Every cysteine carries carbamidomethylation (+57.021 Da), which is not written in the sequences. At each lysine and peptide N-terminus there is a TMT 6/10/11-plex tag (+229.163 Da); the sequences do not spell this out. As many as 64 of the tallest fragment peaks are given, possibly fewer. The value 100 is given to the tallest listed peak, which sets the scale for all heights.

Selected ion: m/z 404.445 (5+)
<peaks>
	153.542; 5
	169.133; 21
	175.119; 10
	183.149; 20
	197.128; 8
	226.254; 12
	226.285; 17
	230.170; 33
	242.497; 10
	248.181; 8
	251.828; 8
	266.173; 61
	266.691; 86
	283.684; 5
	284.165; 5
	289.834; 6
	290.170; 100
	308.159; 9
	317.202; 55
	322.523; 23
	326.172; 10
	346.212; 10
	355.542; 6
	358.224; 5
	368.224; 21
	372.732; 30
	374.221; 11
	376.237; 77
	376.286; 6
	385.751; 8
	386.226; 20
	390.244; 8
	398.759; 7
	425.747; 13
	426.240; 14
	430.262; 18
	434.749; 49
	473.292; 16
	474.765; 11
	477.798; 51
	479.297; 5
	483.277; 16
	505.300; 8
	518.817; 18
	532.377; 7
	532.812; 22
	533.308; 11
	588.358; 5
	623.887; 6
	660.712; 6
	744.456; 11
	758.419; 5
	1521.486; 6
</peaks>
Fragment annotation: 175.119: y1 | 532.377: y2 | 266.691: y2²⁺ | 744.456: y4 | 372.732: y4²⁺ | 477.798: y6²⁺ | 251.828: b4³⁺ | 434.749: b5²⁺ | 290.170: b5³⁺ | 483.277: b6²⁺ | 322.523: b6³⁺ | 532.812: b7²⁺ | 355.542: b7³⁺ | 518.817: y7-NH3²⁺ | 425.747: b5-H2O²⁺ | 426.240: b5-NH3²⁺ | 474.765: b6-NH3²⁺ | 169.133: int PV-CO | 197.128: int PV | 326.172: int IPD | 473.292: int DK | 230.170: whole tag
Putative peptide: RRPNDPVPIPDKR [95%]
Calculated mass: 2017.1951 Da; Matched intensity: 55%; Bonds covered: 7 of 12; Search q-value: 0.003; From protein: Sin3 histone deacetylase corepressor complex component SDS3 (SUDS3, Q9H7L9); Taxon: Homo sapiens; Precursor neutral mass: 2017.189 Da; Stretches of unproven order: R1-N4, P8-I9, P10-D11

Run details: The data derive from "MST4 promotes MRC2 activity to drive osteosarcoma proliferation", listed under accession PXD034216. The sample material stems from Homo sapiens. Conditions of this sample: strain: SaOS-2; material: osteosarcoma cells; tmt mix: MST4 overexpression and empty vector control, three replicates each. enzyme=trypsin. Precursors were fragmented using HCD; instrument: Orbitrap Fusion.